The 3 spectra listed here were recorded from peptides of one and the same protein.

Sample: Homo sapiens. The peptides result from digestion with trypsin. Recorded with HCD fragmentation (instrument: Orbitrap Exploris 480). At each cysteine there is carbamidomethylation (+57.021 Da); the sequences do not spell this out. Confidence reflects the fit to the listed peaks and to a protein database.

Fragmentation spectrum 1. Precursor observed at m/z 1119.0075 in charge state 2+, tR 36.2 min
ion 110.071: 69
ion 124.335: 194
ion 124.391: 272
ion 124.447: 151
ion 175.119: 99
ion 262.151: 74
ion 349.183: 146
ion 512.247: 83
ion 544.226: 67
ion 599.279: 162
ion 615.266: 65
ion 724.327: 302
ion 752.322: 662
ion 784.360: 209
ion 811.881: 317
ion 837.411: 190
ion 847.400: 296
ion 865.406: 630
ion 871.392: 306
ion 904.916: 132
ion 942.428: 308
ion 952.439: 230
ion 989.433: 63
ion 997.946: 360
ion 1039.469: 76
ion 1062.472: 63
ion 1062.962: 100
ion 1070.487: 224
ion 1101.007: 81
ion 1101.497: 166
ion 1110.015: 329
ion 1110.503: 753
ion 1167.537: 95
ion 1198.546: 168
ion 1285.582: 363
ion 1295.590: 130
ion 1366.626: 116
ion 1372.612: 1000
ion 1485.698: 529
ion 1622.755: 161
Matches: {"LEGEDAHLSSQQASGQSYSSR": "99%"}
Interpreted peaks: {"110.071": "imm. H", "175.119": "y1", "262.151": "y2", "349.183": "y3", "512.247": "y4", "544.226": "b5", "599.279": "y5", "615.266": "b6", "724.327": "a7", "752.322": "b7", "784.360": "y7", "811.881": "y15++", "837.411": "a8", "847.400": "y16++", "865.406": "b8", "871.392": "y8", "904.916": "y17++", "942.428": "y9", "952.439": "b9", "989.433": "y19-NH3++", "997.946": "y19++", "1039.469": "b10", "1062.472": "y20++", "1070.487": "y10", "1110.503": "prec-NH3++", "1167.537": "b11", "1198.546": "y11", "1285.582": "y12", "1295.590": "b12", "1366.626": "b13", "1372.612": "y13", "1485.698": "y14", "1622.755": "y15"}

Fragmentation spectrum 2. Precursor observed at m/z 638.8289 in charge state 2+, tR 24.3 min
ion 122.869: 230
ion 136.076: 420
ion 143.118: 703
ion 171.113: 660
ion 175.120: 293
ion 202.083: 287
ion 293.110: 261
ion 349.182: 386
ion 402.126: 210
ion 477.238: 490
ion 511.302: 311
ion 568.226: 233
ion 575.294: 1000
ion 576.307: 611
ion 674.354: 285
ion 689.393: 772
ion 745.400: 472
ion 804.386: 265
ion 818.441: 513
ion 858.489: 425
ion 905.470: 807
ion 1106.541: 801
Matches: {"VASNSELVQSSR": "99%"}
Interpreted peaks: {"143.118": "a2", "171.113": "b2", "175.120": "y1", "202.083": "internal SN", "349.182": "y3", "477.238": "y4", "576.307": "y5", "689.393": "y6", "818.441": "y7", "905.470": "y8", "1106.541": "y10"}

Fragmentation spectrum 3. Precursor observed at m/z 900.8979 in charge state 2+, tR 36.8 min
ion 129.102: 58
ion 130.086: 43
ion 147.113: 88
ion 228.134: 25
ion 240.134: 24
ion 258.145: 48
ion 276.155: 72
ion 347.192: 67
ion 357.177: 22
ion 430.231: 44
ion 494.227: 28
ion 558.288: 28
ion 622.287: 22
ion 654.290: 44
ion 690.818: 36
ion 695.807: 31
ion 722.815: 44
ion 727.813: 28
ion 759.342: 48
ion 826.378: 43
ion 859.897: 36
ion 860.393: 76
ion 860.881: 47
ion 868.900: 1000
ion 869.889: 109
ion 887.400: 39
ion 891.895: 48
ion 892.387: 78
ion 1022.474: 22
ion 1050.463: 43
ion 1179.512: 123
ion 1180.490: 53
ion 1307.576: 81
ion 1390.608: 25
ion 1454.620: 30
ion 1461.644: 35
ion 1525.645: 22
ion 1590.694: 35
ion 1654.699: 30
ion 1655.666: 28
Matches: {"LNEMRDQYEQM[+15.9949]AEK": "99%"}
Interpreted peaks: {"129.102": "y1-H2O", "130.086": "y1-NH3", "147.113": "y1", "228.134": "b2", "258.145": "y2-H2O", "276.155": "y2", "347.192": "y3", "357.177": "b3", "430.231": "y4-CH4SO", "494.227": "y4", "558.288": "y5-CH4SO", "622.287": "y5", "654.290": "b10++", "690.818": "y11-CH4SO++", "722.815": "y11++", "727.813": "b11++", "759.342": "b6", "868.900": "prec-CH4SO++", "887.400": "b7", "891.895": "prec-H2O++", "892.387": "prec-NH3++", "1022.474": "a8", "1050.463": "b8", "1179.512": "b9", "1307.576": "b10", "1390.608": "b11-CH4SO", "1454.620": "b11", "1461.644": "b12-CH4SO", "1525.645": "b12", "1590.694": "b13-CH4SO", "1654.699": "b13"}

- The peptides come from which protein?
  Keratin, type I cytoskeletal 16 (KRT16, P08779).

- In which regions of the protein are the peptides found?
  LNEMRDQYEQMAEK (286-299), VASNSELVQSSR (319-330), LEGEDAHLSSQQASGQSYSSR (421-441).

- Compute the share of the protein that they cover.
  47 of 473 amino acid residues (10%).